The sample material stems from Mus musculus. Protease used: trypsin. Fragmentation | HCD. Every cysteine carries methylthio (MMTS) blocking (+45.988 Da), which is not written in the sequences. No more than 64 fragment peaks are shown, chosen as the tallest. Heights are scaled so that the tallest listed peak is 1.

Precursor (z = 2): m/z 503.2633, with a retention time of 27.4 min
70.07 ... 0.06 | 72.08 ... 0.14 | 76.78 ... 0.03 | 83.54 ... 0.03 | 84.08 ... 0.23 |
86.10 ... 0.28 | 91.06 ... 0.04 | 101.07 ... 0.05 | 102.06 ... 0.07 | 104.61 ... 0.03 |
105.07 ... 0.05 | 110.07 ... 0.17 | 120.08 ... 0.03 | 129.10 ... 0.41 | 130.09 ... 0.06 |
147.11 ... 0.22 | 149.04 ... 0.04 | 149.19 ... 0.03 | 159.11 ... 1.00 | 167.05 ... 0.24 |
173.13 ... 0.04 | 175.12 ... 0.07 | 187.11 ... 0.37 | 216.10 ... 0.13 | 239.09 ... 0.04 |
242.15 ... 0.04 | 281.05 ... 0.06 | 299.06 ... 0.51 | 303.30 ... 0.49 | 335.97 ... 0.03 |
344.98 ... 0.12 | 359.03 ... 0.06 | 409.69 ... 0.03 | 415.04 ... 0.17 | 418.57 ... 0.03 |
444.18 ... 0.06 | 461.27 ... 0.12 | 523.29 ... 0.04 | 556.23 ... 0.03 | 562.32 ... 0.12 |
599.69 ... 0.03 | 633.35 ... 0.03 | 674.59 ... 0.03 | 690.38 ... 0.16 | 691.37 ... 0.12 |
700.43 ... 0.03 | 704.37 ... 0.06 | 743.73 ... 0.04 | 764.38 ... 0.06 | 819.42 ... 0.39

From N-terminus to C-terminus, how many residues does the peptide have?
11 amino acid residues.

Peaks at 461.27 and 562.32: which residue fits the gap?
The gap is 101.05, which matches threonine (T), residue mass 101.05.

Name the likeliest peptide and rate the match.
SVEGATGSAVK
ID confidence: 99%

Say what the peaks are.
immonium V	72.08
immonium K-NH3	84.08
immonium E	102.06
y(1)-H2O	129.10
y(1)-NH3	130.09
y(1)	147.11
a(2)	159.11
b(2)	187.11
internal-GSA	216.10
y(5)	461.27
y(6)	562.32
y(7)	633.35
y(8)	690.38
y(9)	819.42

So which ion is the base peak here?
m/z 159.11: a(2), the first 2 residues (SV), charge 1+, minus CO.

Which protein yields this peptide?
Ubiquitin-associated protein 2-like (Ubap2l, Q80X50), residues 654 to 664; number of other genes with the same peptide: 1.

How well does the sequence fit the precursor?
We calculate m/z 503.2642, so the error is -1.8 ppm.